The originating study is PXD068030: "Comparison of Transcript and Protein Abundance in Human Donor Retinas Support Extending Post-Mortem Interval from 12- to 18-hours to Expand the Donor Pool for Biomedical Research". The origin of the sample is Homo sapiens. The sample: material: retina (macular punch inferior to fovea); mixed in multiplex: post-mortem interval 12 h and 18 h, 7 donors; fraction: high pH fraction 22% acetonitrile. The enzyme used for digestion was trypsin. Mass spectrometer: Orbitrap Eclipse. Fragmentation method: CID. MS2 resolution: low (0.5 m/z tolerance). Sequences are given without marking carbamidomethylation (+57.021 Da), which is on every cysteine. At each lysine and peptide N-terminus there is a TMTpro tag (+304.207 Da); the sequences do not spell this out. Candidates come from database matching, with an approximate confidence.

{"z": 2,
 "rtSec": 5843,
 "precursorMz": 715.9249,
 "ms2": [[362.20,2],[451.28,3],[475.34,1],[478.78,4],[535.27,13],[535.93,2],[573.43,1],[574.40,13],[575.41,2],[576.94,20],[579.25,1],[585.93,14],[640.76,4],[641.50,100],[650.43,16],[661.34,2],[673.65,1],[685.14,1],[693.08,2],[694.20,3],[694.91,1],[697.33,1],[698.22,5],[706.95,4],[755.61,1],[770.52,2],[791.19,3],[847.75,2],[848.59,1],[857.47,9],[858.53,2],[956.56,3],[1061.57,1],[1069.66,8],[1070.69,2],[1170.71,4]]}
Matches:
1. GLVPVDALTEI | 90%
Calculated monoisotopic mass: 1429.8353 Da
Error: -0.0 ppm
Bond coverage: 3 of 10
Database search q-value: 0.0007
From protein: SH3 and cysteine-rich domain-containing protein 2 (STAC2, Q6ZMT1)
Residues: 401-411
Organism: Homo sapiens
Neutral mass: 1429.835 Da
Assigned peaks: b3 = 574.40 | b3 iso1 = 575.41 | precursor-H2O²⁺ = 706.95 | b5 = 770.52 | y8 = 857.47 | y8 iso1 = 858.53 | b9 = 1170.71